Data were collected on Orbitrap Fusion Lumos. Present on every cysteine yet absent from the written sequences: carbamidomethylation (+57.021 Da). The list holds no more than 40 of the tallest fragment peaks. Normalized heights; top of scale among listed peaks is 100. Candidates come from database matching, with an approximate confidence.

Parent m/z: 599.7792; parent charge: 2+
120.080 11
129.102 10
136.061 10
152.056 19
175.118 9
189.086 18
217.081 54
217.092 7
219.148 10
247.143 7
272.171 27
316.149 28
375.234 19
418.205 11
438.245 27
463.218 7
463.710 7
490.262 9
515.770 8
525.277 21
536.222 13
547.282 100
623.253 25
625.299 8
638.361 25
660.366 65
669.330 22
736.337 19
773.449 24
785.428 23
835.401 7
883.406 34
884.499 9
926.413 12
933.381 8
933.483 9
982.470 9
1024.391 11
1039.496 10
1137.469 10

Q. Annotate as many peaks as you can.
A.
| m/z | ion |
|---|---|
| 175.118 | y1 +R |
| 272.171 | y2 +P |
| 536.222 | y4 +PS(+79.97) |
| 623.253 | y5 +S |
| 736.337 | y6 +L |
| 883.406 | y7 +F |
| 982.470 | y8 +V |
| 217.081 | b2 +SE |
| 316.149 | b3 +V |
| 463.218 | b4 +F |
| 438.245 | y4-H3PO4 |
| 525.277 | y5-H3PO4 |
| 638.361 | y6-H3PO4 |
| 785.428 | y7-H3PO4 |
| 884.499 | y8-H3PO4 |
| 189.086 | a2 |
| 219.148 | internal VF-CO |
| 247.143 | internal VF |
| 120.080 | F immonium |

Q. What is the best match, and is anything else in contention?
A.
- SEVFLSPS(+79.97)PR (confident)